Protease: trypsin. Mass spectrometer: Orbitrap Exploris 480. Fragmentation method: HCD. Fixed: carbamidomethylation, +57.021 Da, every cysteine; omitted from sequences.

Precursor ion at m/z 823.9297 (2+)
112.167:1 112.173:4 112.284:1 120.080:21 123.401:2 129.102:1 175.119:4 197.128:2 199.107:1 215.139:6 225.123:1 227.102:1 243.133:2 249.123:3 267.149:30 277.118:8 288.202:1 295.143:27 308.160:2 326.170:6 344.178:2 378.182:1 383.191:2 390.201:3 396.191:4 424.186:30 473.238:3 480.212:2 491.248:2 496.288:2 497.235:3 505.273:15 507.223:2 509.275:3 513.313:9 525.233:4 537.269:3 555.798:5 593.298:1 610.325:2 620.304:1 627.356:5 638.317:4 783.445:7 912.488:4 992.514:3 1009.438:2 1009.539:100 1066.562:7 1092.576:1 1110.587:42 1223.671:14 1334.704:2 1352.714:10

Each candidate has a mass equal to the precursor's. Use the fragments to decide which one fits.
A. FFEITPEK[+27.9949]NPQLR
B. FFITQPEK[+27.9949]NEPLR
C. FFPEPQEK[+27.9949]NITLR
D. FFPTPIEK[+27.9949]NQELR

A. b and y ions with a match: 16 for A, 5 for B, 4 for C and 4 for D.

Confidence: fairly high, 90%
Annotation: {"y8+": 1009.54, "y9+": 1110.59, "b3+": 424.19, "a2+": 267.15, "b2+": 295.14, "imm F": 120.08, "y8++": 505.27, "y10+": 1223.67, "y11+": 1352.71, "y4+": 513.31, "int. FE": 277.12, "y6+": 783.45, "int. IT": 215.14, "y5+": 627.36, "y9++": 555.80, "y7+": 912.49, "y1+": 175.12, "a3+": 396.19, "b5+": 638.32, "int. PEK[+27.9949]N": 497.24, "int. FE-CO": 249.12, "b4+": 537.27, "a4+": 509.28, "int. FEI": 390.20, "y8-NH3+": 992.51, "int. EI": 243.13, "int. IT-H2O": 197.13, "int. PEK[+27.9949]": 383.19, "y5-NH3+": 610.33, "int. FEIT": 491.25, "y4-NH3+": 496.29, "y11-H2O+": 1334.70, "int. EI-H2O": 225.12, "b5-H2O+": 620.30, "y2+": 288.20, "int. PE": 227.10, "int. TP": 199.11, "y9-H2O+": 1092.58}